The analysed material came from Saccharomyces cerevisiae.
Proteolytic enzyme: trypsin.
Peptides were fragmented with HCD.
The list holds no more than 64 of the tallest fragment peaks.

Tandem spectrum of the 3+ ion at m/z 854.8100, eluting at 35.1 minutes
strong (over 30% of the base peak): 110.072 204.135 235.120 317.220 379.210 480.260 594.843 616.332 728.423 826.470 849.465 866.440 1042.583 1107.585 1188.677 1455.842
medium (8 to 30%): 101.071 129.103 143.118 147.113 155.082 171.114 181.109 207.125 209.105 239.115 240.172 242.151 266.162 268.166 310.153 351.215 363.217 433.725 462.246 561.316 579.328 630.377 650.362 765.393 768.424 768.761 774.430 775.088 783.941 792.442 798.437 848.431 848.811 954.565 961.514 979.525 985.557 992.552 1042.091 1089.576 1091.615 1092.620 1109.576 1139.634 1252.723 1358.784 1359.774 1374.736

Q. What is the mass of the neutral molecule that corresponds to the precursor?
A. 2561.408 Da = 3 × (m/z − 1.00728).

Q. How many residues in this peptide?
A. Peptide length = 25 residues.

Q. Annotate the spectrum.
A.
147.113  y1 +K
204.135  y2 +G
317.220  y3 +L
616.332  y6 +PSD
826.470  y8 +PL
954.565  y9 +K
1188.677  y11 +PH
594.843  y11^2+
1358.784  y13 +GL
1455.842  y14 +P
728.423  y14^2+
992.552  y19^2+
1042.091  y20^2+ +V
774.430  y22^3+ +HT
171.114  b2 +AV
242.151  b3 +A
379.210  b4 +H
480.260  b5 +T
579.328  b6 +V
650.362  b7 +A
765.393  b8 +D
866.440  b9 +T
433.725  b9^2+
979.525  b10 +L
1107.585  b11 +Q
1374.736  b14 +PGL
129.103  y1-H2O
783.941  y15-NH3^2+
462.246  b5-H2O
561.316  b6-H2O
848.431  b9-H2O
961.514  b10-H2O
1089.576  b11-H2O
143.118  a2
351.215  a4
848.811  prec-H2O^3+
155.082  int(PG)
181.109  int(AH-CO)
207.125  int(PH-CO)
209.105  int(AH)
235.120  int(PH)
239.115  int(HT)
266.162  int(HK)
268.166  int(PGL)
310.153  int(AHT)
363.217  int(PHK)
630.377  int(PGLPHK)
101.071  imm(Q)
110.072  imm(H)

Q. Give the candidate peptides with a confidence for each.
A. AVAHTVADTLQPGLPHKPLPSDLGK, probability 99%